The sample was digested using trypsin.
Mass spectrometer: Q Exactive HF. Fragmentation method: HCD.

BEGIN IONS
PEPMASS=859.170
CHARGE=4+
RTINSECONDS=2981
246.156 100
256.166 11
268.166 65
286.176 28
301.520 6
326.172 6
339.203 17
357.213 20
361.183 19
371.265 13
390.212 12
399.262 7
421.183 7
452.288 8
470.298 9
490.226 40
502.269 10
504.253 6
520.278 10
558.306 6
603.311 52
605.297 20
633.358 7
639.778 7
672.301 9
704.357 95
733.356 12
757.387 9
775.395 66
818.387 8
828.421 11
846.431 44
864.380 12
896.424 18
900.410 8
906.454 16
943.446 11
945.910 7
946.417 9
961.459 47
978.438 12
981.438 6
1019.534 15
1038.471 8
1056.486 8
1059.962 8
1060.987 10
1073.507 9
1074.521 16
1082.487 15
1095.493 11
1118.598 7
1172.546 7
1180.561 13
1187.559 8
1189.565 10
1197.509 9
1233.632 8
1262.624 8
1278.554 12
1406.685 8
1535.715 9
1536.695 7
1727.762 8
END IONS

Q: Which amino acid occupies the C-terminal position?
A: R = arginine.

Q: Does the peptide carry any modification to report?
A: No reportable modification.

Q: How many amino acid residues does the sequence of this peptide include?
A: The peptide is 32 residues long.

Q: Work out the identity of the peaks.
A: y2 = 246.16; y3 = 361.18; y4 = 490.23; y5 = 603.31; y6 = 704.36; y7 = 775.40; y8 = 846.43; y9 = 961.46; y11 = 1189.57; b3 = 286.18; b4 = 399.26; b5 = 470.30; b6 = 633.36; b22++ = 1180.56; y7-H2O = 757.39; y8-H2O = 828.42; y9-H2O = 943.45; y11-NH3 = 1172.55; b3-H2O = 268.17; b5-H2O = 452.29; a4 = 371.27; int(ALA) = 256.17; int(TALA) = 357.21; int(PEGH) = 421.18

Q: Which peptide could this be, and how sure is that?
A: LTALAYPEGHPYHHTPIGSMADLDAATLEDAR (0.99)

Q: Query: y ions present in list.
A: y2, y3, y4, y5, y6, y7, y8, y9 and y11.